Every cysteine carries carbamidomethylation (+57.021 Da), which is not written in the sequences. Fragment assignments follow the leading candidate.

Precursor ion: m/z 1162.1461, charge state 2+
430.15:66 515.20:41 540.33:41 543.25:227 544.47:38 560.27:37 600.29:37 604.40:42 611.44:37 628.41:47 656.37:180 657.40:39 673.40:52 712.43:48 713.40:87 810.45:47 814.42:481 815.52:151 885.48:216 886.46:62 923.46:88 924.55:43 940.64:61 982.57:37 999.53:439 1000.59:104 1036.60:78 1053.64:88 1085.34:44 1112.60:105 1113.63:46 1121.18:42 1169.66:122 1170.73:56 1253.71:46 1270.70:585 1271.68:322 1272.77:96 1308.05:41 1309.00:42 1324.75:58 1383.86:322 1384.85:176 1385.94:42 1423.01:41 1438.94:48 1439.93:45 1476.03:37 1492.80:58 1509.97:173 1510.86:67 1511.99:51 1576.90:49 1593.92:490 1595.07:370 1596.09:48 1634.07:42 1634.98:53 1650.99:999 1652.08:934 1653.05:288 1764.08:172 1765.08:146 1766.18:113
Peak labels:
m/z 604.40: y5
m/z 814.42: y7 +PI
m/z 885.48: y8 +A
m/z 999.53: y9 +N
m/z 1112.60: y10 +I
m/z 1169.66: y11 +G
m/z 1270.70: y12 +T
m/z 1383.86: y13 +I
m/z 1593.92: y15 +PI
m/z 1650.99: y16 +G
m/z 1764.08: y17 +I
m/z 560.27: b6
m/z 673.40: b7 +I
m/z 940.64: b10 +GPI
m/z 1053.64: b11 +I
m/z 1324.75: b14 +TGI
m/z 1438.94: b15 +N
m/z 1509.97: b16 +A
m/z 982.57: y9-NH3
m/z 1253.71: y12-NH3
m/z 1576.90: y15-NH3
m/z 543.25: b6-NH3
m/z 656.37: b7-NH3
m/z 712.43: b8-H2O
m/z 713.40: b8-NH3
m/z 810.45: b9-NH3
m/z 923.46: b10-NH3
m/z 1036.60: b11-NH3
m/z 1492.80: b16-NH3
m/z 657.40: b7-NH3 M+1
m/z 815.52: y7 M+1
m/z 886.46: y8 M+1
m/z 924.55: b10-NH3 M+1
m/z 1000.59: y9 M+1
m/z 1113.63: y10 M+1
m/z 1170.73: y11 M+1
m/z 1271.68: y12 M+1
m/z 1384.85: y13 M+1
m/z 1439.93: b15 M+1
m/z 1510.86: b16 M+1
m/z 1595.07: y15 M+1
m/z 1652.08: y16 M+1
m/z 1765.08: y17 M+1
Match: LGNFGAIGPIITGINAPINDLSR
Match probability: 0.99
Chemical formula: C104H171N29O31
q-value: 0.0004
Source protein: Phosphate acetyltransferase (pta, Q600E9)
Residues: 273-295
Protein's organism: Mesomycoplasma hyopneumoniae
Order not shown by the fragments: L1-A6, P9-I10, P17-I18, N19-R23

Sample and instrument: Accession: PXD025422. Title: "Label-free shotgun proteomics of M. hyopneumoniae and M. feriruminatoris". The study covers Mesomycoplasma hyopneumoniae 232 and Mycoplasma feriruminatoris. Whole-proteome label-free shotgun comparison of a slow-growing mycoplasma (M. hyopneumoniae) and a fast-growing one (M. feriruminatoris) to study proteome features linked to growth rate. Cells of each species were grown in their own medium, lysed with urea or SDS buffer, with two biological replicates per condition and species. The sample: strain: 232; material: cells; medium: Hayflick medium without glucose with 0.5% sodium pyruvate; time: 48 h growth. The peptides come from proteins digested with trypsin. The fragmentation method was CID, and the measurements were made on LTQ Orbitrap Velos. Low-resolution MS/MS; allow 0.5 m/z on fragment masses.